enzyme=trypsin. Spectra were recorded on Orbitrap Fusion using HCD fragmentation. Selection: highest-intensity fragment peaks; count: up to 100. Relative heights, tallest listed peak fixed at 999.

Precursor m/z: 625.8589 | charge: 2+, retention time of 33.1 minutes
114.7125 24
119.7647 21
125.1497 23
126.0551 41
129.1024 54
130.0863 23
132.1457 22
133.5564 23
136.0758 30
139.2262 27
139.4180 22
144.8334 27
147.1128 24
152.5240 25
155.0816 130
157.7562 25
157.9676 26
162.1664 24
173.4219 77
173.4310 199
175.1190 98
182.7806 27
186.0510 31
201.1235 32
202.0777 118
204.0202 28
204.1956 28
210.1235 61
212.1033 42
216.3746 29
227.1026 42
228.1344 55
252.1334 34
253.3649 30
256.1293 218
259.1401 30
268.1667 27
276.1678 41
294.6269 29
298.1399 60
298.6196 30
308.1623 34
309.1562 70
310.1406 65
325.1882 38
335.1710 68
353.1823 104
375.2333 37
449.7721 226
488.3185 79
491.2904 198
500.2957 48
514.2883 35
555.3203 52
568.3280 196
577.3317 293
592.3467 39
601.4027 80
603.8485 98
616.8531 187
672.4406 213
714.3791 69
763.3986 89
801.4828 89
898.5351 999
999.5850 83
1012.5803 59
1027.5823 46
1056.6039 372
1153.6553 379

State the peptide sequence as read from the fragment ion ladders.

Precursor at m/z 625.8589 and 2+, hence neutral mass 1249.703 Da.

y ladder as read from the C-terminus, with water plus a proton (19.018) as the base:
y1 175.1190: +156.1012 = R
y2 276.1678: +101.0488 = T
y3 375.2333: +99.0655 = V
y4 488.3185: +113.0852 = L/I
y5 601.4027: +113.0842 = L/I
y6 672.4406: +71.0379 = A
y7 801.4828: +129.0422 = E
y8 898.5351: +97.0523 = P
y9 999.5850: +101.0499 = T
y10 1056.6039: +57.0189 = G
y11 1153.6553: +97.0514 = P
Beyond the last y ion, up to the whole peptide (MH+): 97.06 = P

b ions: N-terminus first, starting mass one proton (1.007):
b(n) 252.1334: +251.1261 = a stretch that the mass alone does not identify
b(n) 353.1823: +101.0489 = T
b(n) 763.3986: +410.2163 = a stretch that the mass alone does not identify

PPGTPEAIIVTR is the matched peptide, and its calculated mass is 1249.703 Da. The masses do not tell L from I, so that choice is not read from the ladders.

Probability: 0.99
Peak assignments: 175.1190 -> y1, 276.1678 -> y2, 375.2333 -> y3, 488.3185 -> y4, 601.4027 -> y5, 672.4406 -> y6, 801.4828 -> y7, 898.5351 -> y8, 449.7721 -> y8 2+, 999.5850 -> y9, 500.2957 -> y9 2+, 1056.6039 -> y10, 1153.6553 -> y11, 577.3317 -> y11 2+, 252.1334 -> b3, 353.1823 -> b4, 763.3986 -> b8, 259.1401 -> y2-NH3, 491.2904 -> y9-H2O 2+, 568.3280 -> y11-H2O 2+, 335.1710 -> b4-H2O, 325.1882 -> a4, 616.8531 -> prec-H2O 2+, 155.0816 -> internal-PG, 201.1235 -> internal-VT, 227.1026 -> internal-PE, 256.1293 -> internal-PGT, 298.1399 -> internal-PEA